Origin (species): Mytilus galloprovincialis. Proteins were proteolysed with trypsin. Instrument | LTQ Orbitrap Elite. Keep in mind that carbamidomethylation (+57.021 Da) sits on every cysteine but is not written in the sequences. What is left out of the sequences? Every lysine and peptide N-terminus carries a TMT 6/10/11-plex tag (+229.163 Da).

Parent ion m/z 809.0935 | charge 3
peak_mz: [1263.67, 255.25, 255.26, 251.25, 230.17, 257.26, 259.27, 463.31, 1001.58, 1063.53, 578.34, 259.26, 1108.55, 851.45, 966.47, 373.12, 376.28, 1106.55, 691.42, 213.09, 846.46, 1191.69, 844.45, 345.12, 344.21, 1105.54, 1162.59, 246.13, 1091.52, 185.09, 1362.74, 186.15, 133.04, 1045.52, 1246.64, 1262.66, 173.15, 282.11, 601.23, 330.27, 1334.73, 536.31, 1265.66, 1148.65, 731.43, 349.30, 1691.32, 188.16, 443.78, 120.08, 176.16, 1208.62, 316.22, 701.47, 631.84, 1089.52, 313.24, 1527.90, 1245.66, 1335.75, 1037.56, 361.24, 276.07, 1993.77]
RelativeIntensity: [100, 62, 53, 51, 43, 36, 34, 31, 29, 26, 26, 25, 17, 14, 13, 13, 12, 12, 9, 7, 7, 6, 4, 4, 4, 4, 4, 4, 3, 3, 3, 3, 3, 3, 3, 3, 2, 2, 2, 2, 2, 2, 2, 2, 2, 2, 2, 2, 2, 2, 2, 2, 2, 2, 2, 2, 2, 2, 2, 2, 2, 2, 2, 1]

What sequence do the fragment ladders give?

The uncharged mass of the precursor at m/z 809.0935 (3+) is 2424.259 Da.

The y ions, taken from the C-terminus, build up from water plus a proton (19.018):
y1 376.28: +357.26 = K(+229.16)
y2 463.31: +87.03 = S
y3 578.34: +115.03 = D
y4 691.42: +113.08 = L/I
y5 851.45: +160.03 = C(+57.02)
y6 966.47: +115.02 = D
y7 1063.53: +97.06 = P
y8 1162.59: +99.06 = V
Spacing between the final y ion and MH+: 1262.68 = a gap (residues unknown)

Reading from the N-terminal end, the b series starts at a proton (1.007):
b1 344.21: +343.20 = N with the terminal +229.16
b2 701.47: +357.26 = K(+229.16)
b 1001.58: +300.11 = maybe H + Y, or N + W; order not shown
b 1148.65: +147.07 = F
b 1263.67: +115.02 = D
b 1362.74: +99.07 = V

Reading, N- to C-terminus: NK[300.11 Da]FDVPDCLDSK (unresolved stretches are given as masses). L is written for L/I.

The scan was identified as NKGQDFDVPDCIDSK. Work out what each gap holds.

The gap of 300.11 is GQD, calculated 300.107.
Its calculated mass is 2424.256 Da, and the precursor gives 2424.259.

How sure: confident, 99%
Fragment ions: {"1263.67": "b7", "230.17": "whole tag", "463.31": "y2", "1001.58": "b5", "1063.53": "y7", "578.34": "y3", "851.45": "y5", "966.47": "y6", "373.12": "int. PDC", "376.28": "y1", "691.42": "y4", "344.21": "b1", "1162.59": "y8", "1362.74": "b8", "133.04": "imm. C(cam)", "1045.52": "y7-18", "1246.64": "b7-17", "601.23": "int. PDCID", "1148.65": "b6", "443.78": "b4(2+)", "120.08": "imm. F", "316.22": "a1", "701.47": "b2", "1245.66": "b7-18"}